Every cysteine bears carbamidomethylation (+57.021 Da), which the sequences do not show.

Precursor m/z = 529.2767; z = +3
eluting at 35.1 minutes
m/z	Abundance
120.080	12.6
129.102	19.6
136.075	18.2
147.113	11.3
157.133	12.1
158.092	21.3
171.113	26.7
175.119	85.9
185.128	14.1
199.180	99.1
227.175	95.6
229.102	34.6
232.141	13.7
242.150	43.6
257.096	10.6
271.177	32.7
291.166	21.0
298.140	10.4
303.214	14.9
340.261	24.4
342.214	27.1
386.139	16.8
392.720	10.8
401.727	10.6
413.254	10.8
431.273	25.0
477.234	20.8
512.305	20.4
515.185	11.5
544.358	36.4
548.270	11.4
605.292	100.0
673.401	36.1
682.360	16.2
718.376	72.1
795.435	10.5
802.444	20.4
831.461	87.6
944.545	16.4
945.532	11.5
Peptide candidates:
- MPYTQAVIHEIQR	90%
Mods: none
Precursor error: +0.0 ppm
Cleavages seen: 4 of 12
Protein match: Cytochrome P450 (Cyp2a22, B2RXZ2)
Protein positions: 347-359
Observed mass: 1584.808 Da
Residues whose order the peaks leave open: M1-P2, Y3-V7, H9-Q12
Fragment ions:
- 136.075: immonium Y
- 158.092: y1-NH3
- 175.119: y1
- 229.102: b2
- 682.360: y5
- 795.435: y6

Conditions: The sample derives from Mus musculus. Experimental condition: material: liver; extract: carbamyl-lysine peptide immunoenrichment. Protease used: trypsin. Instrument: Orbitrap Fusion Lumos, HCD.